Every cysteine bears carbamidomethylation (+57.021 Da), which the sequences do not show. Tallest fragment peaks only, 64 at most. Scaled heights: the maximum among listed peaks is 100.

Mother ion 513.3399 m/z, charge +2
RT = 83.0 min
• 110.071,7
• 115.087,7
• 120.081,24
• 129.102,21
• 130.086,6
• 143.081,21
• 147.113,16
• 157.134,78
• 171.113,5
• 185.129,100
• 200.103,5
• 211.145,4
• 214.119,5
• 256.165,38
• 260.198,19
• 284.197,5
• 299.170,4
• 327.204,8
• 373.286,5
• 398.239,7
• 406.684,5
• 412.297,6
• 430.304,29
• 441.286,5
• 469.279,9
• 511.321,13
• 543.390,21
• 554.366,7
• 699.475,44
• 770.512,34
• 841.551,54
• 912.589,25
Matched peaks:
mz,ion
115.087,internal AA-CO
129.102,y1-H2O+
130.086,y1-NH3+
143.081,internal AA
147.113,y1+
157.134,a2+
171.113,internal LG
185.129,b2+
200.103,internal AAG
214.119,internal AAA
256.165,b3+
260.198,y2+
284.197,internal LGI
299.170,internal AAGV
327.204,b4+
373.286,y3+
430.304,y4+
543.390,y5+
699.475,y7+
770.512,y8+
841.551,y9+
912.589,y10+
Peptide call: LAAAGVLGILK
Est. probability: 99%
Molecular formula: C48H88N12O12
Bonds covered: 9 of 10
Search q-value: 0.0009
Residues the ladder does not order: G5-V6

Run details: The sample is from Solanum lycopersicum. Sample details: strain: Micro-Tom; material: stamens from 10 mm floral buds. Digestion of the proteins employed trypsin. Instrument = Q Exactive.